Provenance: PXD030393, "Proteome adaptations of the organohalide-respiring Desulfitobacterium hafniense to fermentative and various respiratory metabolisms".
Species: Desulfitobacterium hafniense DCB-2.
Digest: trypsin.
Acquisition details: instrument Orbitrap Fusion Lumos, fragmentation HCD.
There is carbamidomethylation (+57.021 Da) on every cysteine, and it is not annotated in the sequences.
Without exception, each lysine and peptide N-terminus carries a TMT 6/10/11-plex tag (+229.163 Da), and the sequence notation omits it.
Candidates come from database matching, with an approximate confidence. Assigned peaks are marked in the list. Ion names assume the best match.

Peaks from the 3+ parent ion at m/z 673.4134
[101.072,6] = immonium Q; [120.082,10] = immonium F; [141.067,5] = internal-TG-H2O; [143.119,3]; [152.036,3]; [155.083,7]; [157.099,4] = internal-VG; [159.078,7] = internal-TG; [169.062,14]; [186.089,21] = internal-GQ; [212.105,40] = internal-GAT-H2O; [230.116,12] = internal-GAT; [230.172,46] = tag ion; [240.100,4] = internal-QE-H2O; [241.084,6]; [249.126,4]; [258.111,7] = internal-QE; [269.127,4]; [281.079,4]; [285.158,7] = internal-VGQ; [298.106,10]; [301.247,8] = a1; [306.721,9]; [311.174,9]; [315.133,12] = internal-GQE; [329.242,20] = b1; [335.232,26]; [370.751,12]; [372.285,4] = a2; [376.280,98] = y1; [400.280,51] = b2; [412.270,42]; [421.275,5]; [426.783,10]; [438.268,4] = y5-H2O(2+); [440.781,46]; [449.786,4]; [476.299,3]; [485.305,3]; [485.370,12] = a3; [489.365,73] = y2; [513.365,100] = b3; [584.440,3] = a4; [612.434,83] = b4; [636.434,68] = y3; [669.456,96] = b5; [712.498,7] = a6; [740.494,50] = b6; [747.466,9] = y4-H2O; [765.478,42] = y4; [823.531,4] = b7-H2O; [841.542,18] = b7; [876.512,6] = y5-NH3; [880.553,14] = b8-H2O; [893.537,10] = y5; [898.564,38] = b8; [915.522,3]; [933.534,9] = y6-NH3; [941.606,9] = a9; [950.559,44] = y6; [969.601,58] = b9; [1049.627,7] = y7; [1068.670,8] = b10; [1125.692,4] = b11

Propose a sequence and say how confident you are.
  VAIVGATGAVGQEFLK, confident

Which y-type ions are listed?
y1, y2, y3, y4, y5, y6 and y7.

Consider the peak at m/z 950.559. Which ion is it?
The annotation at m/z 950.559 is y6, which stands for the last 6 residues (GQEFLK), charge 1+.

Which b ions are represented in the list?
b1, b2, b3, b4, b5, b6, b7, b8, b9, b10 and b11.

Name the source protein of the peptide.
Aspartate-semialdehyde dehydrogenase (asd, B8FQZ0), residues 4 to 19.